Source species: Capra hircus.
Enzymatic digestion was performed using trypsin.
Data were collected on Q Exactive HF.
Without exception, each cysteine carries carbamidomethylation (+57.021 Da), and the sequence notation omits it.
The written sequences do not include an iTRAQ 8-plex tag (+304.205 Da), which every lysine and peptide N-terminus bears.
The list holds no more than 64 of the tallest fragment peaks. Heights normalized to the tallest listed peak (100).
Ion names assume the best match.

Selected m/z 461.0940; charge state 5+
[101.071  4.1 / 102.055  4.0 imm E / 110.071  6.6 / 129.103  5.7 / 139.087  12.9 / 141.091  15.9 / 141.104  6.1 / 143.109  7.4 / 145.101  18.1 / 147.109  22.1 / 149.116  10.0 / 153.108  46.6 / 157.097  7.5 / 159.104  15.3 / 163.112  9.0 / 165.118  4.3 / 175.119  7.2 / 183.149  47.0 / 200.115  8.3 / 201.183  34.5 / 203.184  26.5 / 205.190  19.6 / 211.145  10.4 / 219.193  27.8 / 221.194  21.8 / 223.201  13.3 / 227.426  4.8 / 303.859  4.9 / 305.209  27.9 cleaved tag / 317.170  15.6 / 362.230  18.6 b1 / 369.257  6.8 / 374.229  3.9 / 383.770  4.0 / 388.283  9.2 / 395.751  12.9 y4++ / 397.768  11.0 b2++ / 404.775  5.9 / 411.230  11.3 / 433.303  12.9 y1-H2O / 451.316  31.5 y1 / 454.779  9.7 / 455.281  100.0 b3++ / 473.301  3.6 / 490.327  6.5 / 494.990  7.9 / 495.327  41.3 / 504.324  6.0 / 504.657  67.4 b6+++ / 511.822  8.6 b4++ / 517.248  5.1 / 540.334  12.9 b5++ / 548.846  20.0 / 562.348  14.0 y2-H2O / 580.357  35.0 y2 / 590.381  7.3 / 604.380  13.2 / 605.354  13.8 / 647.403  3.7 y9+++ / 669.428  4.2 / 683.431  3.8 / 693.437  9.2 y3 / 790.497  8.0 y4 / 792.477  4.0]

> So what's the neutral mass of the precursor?
2300.434 Da. Working: subtract the proton mass 1.00728 from the m/z, then multiply by 5.

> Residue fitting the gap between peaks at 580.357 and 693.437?
The residue matching the gap of 113.080 is leucine or isoleucine (L/I), residue mass 113.084.

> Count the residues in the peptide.
The peptide has 10 residues.

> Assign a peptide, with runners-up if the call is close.
GKDIGKPIEK (confidence 0.99)

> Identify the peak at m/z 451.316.
Assignment for m/z 451.316: y1, i.e. the last residue (K), charge 1+.

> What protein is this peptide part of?
Endothelial differentiation-related factor 1 (A0A8C2RX84), residues 157 to 166; it is shared, with other genes numbering 1.

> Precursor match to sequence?
We calculate m/z 461.0973, so the error is -7.2 ppm.